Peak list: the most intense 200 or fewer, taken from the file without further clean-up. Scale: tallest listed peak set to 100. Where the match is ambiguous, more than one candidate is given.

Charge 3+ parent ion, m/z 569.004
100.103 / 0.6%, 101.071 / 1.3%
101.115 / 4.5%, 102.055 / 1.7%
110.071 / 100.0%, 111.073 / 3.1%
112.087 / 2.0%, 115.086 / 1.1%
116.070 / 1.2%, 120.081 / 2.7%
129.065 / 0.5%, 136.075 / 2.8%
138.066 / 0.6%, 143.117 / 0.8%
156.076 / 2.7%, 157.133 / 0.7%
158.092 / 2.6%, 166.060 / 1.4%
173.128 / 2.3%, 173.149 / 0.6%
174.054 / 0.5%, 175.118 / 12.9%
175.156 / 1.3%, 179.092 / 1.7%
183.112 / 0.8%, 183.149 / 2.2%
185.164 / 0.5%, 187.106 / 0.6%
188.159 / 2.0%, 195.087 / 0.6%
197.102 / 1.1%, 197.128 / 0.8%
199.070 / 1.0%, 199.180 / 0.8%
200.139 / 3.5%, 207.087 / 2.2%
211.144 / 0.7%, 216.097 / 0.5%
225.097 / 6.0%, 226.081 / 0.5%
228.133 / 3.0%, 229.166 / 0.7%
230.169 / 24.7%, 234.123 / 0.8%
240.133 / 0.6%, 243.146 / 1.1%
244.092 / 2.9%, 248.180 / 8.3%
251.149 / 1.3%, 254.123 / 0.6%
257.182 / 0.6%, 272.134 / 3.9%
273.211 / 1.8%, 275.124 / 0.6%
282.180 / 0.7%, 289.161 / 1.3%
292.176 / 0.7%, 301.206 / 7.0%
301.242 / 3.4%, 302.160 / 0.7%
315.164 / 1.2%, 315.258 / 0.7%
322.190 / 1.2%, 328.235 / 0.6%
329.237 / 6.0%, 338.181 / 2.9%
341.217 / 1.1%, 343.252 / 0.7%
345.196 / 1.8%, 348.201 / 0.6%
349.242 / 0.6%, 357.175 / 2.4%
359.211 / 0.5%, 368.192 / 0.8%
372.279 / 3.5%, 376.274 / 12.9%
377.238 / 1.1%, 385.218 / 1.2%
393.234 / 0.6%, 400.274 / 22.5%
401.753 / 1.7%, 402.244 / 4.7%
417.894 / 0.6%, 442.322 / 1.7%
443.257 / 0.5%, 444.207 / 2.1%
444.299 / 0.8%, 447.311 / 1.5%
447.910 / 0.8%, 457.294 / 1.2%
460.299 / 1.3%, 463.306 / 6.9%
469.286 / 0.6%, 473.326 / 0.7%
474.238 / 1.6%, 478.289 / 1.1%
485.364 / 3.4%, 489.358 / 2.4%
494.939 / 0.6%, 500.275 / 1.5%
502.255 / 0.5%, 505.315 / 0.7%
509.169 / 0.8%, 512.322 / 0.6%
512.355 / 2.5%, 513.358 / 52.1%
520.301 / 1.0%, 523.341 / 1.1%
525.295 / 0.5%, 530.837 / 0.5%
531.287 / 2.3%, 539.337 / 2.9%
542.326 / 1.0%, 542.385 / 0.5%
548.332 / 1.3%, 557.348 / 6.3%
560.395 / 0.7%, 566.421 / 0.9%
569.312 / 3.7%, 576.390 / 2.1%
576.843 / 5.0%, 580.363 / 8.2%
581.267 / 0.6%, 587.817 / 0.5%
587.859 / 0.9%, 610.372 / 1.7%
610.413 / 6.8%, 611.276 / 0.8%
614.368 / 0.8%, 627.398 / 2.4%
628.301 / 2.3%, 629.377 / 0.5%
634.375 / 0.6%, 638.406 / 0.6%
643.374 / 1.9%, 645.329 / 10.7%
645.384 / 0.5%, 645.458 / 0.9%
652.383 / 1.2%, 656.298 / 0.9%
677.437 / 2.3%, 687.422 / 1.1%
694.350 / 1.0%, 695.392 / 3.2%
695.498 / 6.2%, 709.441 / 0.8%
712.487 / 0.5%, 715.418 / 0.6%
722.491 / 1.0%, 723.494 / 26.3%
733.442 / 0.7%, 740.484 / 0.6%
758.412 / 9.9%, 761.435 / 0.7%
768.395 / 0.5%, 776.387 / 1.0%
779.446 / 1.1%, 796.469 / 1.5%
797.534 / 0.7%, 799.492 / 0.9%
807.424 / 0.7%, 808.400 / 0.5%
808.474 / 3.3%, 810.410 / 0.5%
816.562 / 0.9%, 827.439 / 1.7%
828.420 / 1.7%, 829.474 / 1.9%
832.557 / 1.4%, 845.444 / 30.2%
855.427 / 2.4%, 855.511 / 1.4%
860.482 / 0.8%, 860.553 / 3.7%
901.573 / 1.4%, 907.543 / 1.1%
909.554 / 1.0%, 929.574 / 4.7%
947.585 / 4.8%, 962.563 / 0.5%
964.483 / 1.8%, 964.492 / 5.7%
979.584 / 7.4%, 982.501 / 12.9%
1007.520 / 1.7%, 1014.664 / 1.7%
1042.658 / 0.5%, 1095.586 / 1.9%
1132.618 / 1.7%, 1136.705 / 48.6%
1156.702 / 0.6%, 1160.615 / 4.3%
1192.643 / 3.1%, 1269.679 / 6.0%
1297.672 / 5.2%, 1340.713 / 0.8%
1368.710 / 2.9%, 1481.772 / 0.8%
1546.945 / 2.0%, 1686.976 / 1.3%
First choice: [+229.1629]-AVIPLHSINEINR (0.99)
Modifications: a TMT 6/10/11-plex tag on the N-terminus
Chemical formula: C73[13C]4H130N21[15N]O21
Calculated mass: 1703.9885 Da
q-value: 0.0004
Taxon: Nematostella vectensis
Order not fixed by the main ion series: none
Assigned peaks:
immonium E: 102.06
immonium H: 110.07
immonium H 13C: 111.07
immonium R-17: 112.09
y1-17: 158.09
y1: 175.12
int. IP-28: 183.15
int. HS-28: 197.10
int. IN-28: 200.14
int. HS-18: 207.09
int. IP: 211.14
int. NE-28: 216.10
int. HS: 225.10
int. NE-18: 226.08
int. IN: 228.13
intact tag: 230.17
int. NE: 244.09
int. LH: 251.15
y2-17: 272.13
a1: 273.21
y2: 289.16
b1: 301.21
int. SIN: 315.16
int. LHS: 338.18
int. PLH: 348.20
int. INE: 357.18
a2: 372.28
y3-17: 385.22
b2: 400.27
y3: 402.24
int. SINE: 444.21
a3: 485.36
b3: 513.36
b8^2+: 530.84
y4: 531.29
y10-18^2+: 587.82
b9^2+: 587.86
b4: 610.41
y5-17: 628.30
b10-18^2+: 643.37
y5: 645.33
b10^2+: 652.38
a5: 695.50
b5: 723.49
y6: 758.41
y7-18: 827.44
y7-17: 828.42
a6: 832.56
y7: 845.44
b6: 860.55
b7-18: 929.57
b7: 947.59
y8-18: 964.49
y8: 982.50
b8-18: 1042.66
y9: 1095.59
b9-18: 1156.70
y10: 1192.64

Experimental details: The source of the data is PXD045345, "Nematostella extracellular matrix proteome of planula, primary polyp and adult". The specimen is from Nematostella vectensis. The sample: material: decellularized mesoglea (extracellular matrix). Protease: trypsin. Mass spectrometer: Q Exactive.